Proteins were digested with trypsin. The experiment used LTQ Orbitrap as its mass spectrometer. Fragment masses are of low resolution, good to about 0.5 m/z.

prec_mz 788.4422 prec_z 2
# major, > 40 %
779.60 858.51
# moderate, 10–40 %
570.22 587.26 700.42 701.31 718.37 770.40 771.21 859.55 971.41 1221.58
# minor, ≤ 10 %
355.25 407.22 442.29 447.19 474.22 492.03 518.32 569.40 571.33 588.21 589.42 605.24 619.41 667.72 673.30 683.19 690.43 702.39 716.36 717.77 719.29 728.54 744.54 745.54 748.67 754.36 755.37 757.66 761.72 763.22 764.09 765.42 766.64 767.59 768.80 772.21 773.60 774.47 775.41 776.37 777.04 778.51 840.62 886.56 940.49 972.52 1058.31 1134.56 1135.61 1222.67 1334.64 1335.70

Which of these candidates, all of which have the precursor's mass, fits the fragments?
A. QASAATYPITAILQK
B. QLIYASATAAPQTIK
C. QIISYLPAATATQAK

The answer is QIISYLPAATATQAK, option C.

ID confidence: secure
Fragment ions: 779.60 (prec-18(2+)), 858.51 (y(9)), 971.41 (y(10)), 718.37 (b(6)), 859.55 (y(9) 13C), 701.31 (b(6)-17), 1221.58 (y(12)), 700.42 (b(6)-18), 587.26 (b(5)-18), 972.52 (y(10) 13C), 1334.64 (y(13)), 1134.56 (y(11)), 619.41 (y(6)), 605.24 (b(5)), 1222.67 (y(12) 13C), 719.29 (b(6) 13C), 702.39 (b(6)-17 13C), 1335.70 (y(13) 13C), 355.25 (b(3)), 447.19 (y(4)), 1135.61 (y(11) 13C), 518.32 (y(5))